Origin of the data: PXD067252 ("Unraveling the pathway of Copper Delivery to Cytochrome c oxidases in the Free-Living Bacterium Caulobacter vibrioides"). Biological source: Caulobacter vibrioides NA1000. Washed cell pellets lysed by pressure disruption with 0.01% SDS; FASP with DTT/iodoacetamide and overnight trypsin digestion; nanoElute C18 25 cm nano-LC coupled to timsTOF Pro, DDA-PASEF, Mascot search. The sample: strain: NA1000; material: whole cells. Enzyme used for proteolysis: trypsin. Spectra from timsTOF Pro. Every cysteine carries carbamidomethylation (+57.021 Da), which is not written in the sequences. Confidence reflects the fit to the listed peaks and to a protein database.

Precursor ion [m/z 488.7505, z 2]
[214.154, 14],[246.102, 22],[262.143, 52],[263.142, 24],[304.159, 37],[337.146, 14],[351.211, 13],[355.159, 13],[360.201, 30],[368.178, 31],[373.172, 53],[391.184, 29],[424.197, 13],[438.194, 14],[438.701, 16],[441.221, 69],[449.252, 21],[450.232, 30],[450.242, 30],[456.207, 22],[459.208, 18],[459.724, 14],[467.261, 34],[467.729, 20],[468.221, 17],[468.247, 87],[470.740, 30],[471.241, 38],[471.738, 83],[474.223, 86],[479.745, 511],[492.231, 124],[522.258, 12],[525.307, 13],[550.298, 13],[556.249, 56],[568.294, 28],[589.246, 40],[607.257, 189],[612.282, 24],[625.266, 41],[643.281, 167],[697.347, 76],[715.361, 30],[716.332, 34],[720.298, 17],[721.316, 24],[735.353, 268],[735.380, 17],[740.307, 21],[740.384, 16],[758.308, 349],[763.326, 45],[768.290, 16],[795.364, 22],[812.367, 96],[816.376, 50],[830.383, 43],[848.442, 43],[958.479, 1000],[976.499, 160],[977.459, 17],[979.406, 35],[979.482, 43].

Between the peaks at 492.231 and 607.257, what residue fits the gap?
The gap amounts to 115.026; the matching residue is aspartate (D) at residue mass 115.027.

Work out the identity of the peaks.
262.143 [y2]; 391.184 [y3]; 492.231 [y4]; 607.257 [y5]; 735.353 [y6]; 368.178 [y6++]; 848.442 [y7]; 715.361 [b6]; 830.383 [b7]; 373.172 [y3-H2O]; 474.223 [y4-H2O]; 589.246 [y5-H2O]; 467.261 [b4-H2O]; 468.247 [b4-NH3]; 697.347 [b6-H2O]; 812.367 [b7-H2O]; 214.154 [a2]; 479.745 [parent-H2O++]; 976.499 [parent]

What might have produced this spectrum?
QLKDTEDK - 99%

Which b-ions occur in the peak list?
b6 and b7.

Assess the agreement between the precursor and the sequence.
The expected m/z is 488.7509, making the error -0.9 ppm.

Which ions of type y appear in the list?
y2, y3, y4, y5, y6 and y7.

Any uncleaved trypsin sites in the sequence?
The chain stayed uncut after K3, which makes 1.